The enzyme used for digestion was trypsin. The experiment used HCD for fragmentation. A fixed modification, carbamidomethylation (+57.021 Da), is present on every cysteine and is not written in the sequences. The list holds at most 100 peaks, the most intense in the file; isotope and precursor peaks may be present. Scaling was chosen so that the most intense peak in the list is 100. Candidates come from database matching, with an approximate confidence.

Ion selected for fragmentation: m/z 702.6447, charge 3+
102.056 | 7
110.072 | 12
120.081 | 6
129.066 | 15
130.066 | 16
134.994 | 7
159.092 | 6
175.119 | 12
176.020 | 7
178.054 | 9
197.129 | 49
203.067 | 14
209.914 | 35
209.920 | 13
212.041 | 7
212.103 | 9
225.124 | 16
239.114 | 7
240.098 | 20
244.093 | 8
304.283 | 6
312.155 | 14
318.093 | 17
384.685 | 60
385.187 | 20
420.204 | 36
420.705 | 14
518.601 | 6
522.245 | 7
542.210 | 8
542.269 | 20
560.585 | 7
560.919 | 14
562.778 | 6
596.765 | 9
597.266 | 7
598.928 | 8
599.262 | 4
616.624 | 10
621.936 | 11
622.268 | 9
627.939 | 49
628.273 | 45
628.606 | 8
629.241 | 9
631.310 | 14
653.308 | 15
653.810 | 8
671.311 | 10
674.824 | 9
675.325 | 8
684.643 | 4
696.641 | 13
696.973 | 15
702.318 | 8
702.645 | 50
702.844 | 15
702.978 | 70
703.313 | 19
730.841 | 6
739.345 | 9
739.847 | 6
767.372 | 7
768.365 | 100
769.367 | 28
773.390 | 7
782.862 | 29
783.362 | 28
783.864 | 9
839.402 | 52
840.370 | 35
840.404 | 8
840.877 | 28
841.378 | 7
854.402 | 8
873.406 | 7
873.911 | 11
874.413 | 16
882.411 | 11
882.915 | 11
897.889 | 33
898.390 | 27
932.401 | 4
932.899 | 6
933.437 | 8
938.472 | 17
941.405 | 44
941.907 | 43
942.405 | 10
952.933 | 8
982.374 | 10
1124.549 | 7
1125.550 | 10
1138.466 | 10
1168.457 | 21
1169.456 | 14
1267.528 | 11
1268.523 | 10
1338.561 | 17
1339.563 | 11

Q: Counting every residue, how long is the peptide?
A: The peptide is 18 residues long.

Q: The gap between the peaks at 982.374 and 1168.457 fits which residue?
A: The gap comes to 186.083. The residue that fits is tryptophan (W), residue mass 186.079.

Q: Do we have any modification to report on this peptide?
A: Yes, this peptide carries cyclisation to pyroglutamate on the N-terminus.

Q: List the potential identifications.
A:
* [-17.0265]-QISDDSESHWVAPEHTER (near certain)

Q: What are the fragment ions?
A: 102.056 (imm(E)), 110.072 (imm(H)), 159.092 (imm(W)), 175.119 (y1), 197.129 (a2), 203.067 (internal-SD), 225.124 (b2), 239.114 (internal-HT), 312.155 (b3), 318.093 (internal-SDD), 384.685 (y6²⁺), 385.187 (y6²⁺ iso1), 420.204 (y7²⁺), 420.705 (y7²⁺ iso1), 542.210 (b5), 542.269 (y4), 562.778 (y9²⁺), 598.928 (y15³⁺), 599.262 (y15³⁺ iso1), 627.939 (y16³⁺), 628.273 (y16³⁺ iso1), 628.606 (y16³⁺ iso2), 629.241 (b6), 631.310 (y10²⁺), 671.311 (y5), 674.824 (y11²⁺), 675.325 (y11²⁺ iso1), 696.641 (parent-H2O³⁺), 696.973 (parent-H2O³⁺ iso1), 702.645 (parent³⁺), 702.978 (parent³⁺ iso1), 703.313 (parent³⁺ iso2), 739.345 (y12²⁺), 739.847 (y12²⁺ iso1), 768.365 (y6), 769.367 (y6 iso1), 782.862 (y13²⁺), 783.362 (y13²⁺ iso1), 783.864 (y13²⁺ iso2), 839.402 (y7), 840.370 (y14²⁺), 840.404 (y7 iso1), 840.877 (y14²⁺ iso1), 841.378 (y14²⁺ iso2), 897.889 (y15²⁺), 898.390 (y15²⁺ iso1), 932.401 (y16-H2O²⁺), 932.899 (y16-NH3²⁺), 938.472 (y8), 941.405 (y16²⁺), 941.907 (y16²⁺ iso1), 942.405 (y16²⁺ iso2), 982.374 (b9), 1124.549 (y9), 1125.550 (y9 iso1), 1168.457 (b10), 1169.456 (b10 iso1), 1267.528 (b11), 1268.523 (b11 iso1), 1338.561 (b12), 1339.563 (b12 iso1)